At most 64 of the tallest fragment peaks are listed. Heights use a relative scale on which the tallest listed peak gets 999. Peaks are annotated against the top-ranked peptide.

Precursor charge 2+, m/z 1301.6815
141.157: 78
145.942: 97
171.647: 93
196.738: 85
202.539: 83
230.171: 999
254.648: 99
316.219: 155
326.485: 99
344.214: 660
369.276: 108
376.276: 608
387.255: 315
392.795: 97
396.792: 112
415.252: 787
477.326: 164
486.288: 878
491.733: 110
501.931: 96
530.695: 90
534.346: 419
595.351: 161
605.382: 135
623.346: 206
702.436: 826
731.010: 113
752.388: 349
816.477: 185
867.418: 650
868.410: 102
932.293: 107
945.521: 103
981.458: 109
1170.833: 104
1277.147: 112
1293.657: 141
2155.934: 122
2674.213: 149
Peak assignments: 376.276: y1, 477.326: y2, 534.346: y3, 605.382: y4, 702.436: y5, 816.477: y6, 945.521: y7, 344.214: b1, 415.252: b2, 486.288: b3, 623.346: b4, 752.388: b5, 867.418: b6, 981.458: b8, 316.219: a1, 387.255: a2, 595.351: a4, 230.171: cleaved tag
Possible peptides:
* [TMT6plex]-NAAHEDGGIYSLTVENPAGTK[TMT6plex] - confident, 99%
Modifications: a TMT 6/10/11-plex tag on the N-terminus and a TMT 6/10/11-plex tag on K21; Theoretical neutral mass: 2601.3440 Da; Mass error: +1.7 ppm; Bond coverage: 14 of 20; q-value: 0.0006; Protein match: Titin (Ttn, A2ASS6); Location: 19067-19087; Protein's organism: Mus musculus; Observed mass: 2601.348 Da

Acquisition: The sample was obtained from Mus musculus. Experimental condition: strain: C57BL/6 background; material: tibialis anterior muscle; health: mixed: healthy and Duchenne muscular dystrophy models; time: 80 weeks of age; multiplexed genotypes: wild type, mdx, mdx52 (3 mice each); fraction: IEF fraction 53. Cleavage enzyme: trypsin. Spectra were recorded on Q Exactive using HCD fragmentation.